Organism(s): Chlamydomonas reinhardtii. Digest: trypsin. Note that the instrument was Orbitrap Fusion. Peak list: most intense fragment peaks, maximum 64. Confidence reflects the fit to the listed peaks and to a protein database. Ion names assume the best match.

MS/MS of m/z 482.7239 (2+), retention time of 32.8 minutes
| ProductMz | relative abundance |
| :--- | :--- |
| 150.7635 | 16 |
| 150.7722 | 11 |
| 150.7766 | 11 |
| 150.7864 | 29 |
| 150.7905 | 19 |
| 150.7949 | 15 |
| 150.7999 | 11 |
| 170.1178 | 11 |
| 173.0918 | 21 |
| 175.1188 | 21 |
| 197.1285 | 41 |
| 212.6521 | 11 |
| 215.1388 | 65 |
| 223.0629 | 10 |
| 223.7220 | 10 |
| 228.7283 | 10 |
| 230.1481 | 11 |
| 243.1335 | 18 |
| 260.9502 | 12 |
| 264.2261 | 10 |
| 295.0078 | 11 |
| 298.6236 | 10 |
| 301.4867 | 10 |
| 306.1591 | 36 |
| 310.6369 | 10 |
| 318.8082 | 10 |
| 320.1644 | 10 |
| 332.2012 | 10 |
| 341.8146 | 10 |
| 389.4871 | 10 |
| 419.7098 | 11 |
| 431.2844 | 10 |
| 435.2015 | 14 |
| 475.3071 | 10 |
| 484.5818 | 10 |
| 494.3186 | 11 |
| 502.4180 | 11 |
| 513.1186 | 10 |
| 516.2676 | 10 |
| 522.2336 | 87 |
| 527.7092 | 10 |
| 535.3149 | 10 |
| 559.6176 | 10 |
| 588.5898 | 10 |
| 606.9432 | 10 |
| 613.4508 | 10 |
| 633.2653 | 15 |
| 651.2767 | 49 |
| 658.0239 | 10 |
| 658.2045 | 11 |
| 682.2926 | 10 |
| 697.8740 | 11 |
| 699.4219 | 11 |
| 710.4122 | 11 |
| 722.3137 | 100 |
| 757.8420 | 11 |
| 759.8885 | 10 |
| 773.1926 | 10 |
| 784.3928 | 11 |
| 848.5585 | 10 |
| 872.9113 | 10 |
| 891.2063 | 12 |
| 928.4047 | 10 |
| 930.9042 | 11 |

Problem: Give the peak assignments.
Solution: 175.1188: y1 | 306.1591: y2 | 435.2015: y3 | 522.2336: y4 | 651.2767: y5 | 722.3137: y6 | 243.1335: b2 | 633.2653: y5-H2O | 215.1388: a2

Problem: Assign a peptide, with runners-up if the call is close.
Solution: ELAESEMR (prob. 99%)

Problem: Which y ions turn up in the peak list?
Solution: y1, y2, y3, y4, y5 and y6.

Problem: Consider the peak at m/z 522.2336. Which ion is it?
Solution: The identity of the m/z 522.2336 peak is y4: the last 4 residues (SEMR), charge 1+.